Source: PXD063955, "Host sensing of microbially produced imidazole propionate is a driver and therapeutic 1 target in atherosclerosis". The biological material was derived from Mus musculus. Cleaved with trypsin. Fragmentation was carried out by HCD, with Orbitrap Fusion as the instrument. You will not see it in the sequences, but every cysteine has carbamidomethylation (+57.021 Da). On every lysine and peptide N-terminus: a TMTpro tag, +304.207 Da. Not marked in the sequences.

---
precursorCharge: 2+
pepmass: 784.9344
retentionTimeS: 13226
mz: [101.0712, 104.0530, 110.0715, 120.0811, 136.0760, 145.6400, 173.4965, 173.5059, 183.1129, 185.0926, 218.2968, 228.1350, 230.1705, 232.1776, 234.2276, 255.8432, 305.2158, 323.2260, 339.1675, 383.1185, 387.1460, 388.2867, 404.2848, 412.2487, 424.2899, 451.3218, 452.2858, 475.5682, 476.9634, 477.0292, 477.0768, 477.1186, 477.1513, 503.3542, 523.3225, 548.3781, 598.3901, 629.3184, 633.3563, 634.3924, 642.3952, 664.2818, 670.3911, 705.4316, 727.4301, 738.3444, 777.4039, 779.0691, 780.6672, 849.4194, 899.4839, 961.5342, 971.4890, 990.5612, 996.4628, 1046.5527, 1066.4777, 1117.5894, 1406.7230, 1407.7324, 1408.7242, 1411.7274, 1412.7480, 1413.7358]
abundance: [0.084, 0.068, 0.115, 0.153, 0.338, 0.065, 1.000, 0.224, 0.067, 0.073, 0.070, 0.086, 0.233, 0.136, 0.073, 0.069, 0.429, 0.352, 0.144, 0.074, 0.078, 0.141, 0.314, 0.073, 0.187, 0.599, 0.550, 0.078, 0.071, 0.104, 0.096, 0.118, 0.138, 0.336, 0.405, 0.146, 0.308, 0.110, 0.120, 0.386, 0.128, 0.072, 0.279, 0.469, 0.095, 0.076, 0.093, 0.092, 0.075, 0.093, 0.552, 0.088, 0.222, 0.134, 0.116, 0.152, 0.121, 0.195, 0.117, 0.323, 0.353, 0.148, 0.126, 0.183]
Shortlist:
1) FADTMTFK - 0.90
Mods: only the fixed ones
Calculated mass: 1567.8565 Da
Precursor error: -1.5 ppm
Backbone bonds with an ion: 4 of 7
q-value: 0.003
From protein: UDP-glucuronosyltransferase (Ugt1a8, D3Z748)
Organism: Mus musculus
Residues whose order the peaks leave open: D3-T6
Annotated peaks:
y1 451.3218
b1 452.2858
whole tag 305.2158
b2 523.3225
y2 598.3901
b6 971.4890
y7 1117.5894
a1 424.2899
F immonium 120.0811
y6 1046.5527
M immonium 104.0530